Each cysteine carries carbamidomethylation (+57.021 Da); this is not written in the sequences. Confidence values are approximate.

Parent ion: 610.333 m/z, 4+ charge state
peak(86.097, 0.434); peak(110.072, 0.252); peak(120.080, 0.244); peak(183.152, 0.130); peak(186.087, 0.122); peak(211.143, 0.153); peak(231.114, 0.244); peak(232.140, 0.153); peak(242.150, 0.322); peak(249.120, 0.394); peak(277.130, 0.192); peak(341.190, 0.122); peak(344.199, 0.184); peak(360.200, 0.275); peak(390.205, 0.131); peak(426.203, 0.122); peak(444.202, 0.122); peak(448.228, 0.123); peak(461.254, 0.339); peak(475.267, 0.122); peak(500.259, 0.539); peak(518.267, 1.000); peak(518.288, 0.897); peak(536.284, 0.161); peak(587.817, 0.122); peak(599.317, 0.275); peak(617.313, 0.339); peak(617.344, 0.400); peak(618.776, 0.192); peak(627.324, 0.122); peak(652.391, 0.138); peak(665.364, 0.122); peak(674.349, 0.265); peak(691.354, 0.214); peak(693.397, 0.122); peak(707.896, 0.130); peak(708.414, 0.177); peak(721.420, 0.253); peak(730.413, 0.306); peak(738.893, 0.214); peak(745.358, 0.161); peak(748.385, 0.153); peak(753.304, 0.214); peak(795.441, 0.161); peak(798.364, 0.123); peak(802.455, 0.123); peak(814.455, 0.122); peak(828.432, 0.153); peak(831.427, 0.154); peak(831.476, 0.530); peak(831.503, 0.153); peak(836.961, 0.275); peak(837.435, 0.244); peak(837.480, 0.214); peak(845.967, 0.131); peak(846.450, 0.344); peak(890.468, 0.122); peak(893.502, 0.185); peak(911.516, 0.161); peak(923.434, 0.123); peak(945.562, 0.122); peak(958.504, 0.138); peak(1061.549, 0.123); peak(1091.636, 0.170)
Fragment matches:
y2 232.140
y3 360.200
y4 461.254
y6 617.344
y7 730.413
y8 831.476
y10 1091.636
y19(3+) 721.420
b3 390.205
b4 518.267
b11(2+) 674.349
b15(2+) 911.516
y6-18 599.317
y8-17 814.455
b4-18 500.259
b11-18(2+) 665.364
b12-18(2+) 738.893
b13-18(2+) 795.441
b14-18(2+) 845.967
b14-17(2+) 846.450
a2 249.120
L/I immonium 86.097
H immonium 110.072
F immonium 120.080
Proposed peptide: EFLQIDLHTLHFITLVGTQGR
How sure: 0.99
Calculated mass: 2437.3118 Da; Intensity explained: 50%; Cleavages seen: 10 of 20; Measured neutral mass: 2437.303 Da; Residues the ladder does not order: E1-F2, I5-H11, F12-I13, V16-G17, G20-R21

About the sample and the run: Sample species: Homo sapiens. Cleaved with trypsin. Analysis was carried out on TripleTOF 5600.